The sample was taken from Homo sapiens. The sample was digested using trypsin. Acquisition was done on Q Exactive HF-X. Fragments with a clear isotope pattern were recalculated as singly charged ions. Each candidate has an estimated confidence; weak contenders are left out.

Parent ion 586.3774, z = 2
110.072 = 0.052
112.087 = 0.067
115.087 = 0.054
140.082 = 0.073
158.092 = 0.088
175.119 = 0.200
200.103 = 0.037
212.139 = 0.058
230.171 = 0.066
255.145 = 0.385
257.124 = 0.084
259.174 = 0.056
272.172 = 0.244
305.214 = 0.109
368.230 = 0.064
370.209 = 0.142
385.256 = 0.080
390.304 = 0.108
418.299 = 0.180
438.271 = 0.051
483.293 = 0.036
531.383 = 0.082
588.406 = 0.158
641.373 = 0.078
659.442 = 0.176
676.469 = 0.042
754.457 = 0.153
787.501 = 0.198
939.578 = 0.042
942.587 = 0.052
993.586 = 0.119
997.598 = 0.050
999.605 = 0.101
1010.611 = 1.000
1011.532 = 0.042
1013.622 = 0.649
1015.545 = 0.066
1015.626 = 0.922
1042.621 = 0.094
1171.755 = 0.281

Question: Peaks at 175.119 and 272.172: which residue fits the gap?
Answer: The gap is 97.053, which matches proline (P), residue mass 97.053.

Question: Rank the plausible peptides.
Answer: [TMTpro]-ILGAQLPR 99%

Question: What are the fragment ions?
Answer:
Imm-R-NH3: 112.087
y(1)-NH3: 158.092
y(1): 175.119
y(2)-NH3: 255.145
int GAQ: 257.124
y(2): 272.172
whole tag: 305.214
y(3)-NH3: 368.230
int LGAQ: 370.209
y(3): 385.256
a(1): 390.304
b(1): 418.299
b(2): 531.383
b(3): 588.406
y(6): 641.373
b(4): 659.442
y(7): 754.457
b(5): 787.501
parent: 1171.755

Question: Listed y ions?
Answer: y1, y2, y3, y6 and y7.

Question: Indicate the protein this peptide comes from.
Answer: Pyridine nucleotide-disulfide oxidoreductase domain-containing protein 2 (PYROXD2, Q8N2H3), residues 211 to 218.

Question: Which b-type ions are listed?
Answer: b1, b2, b3, b4 and b5.

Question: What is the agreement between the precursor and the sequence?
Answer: Theory gives m/z 586.3777; the error is then -0.6 ppm.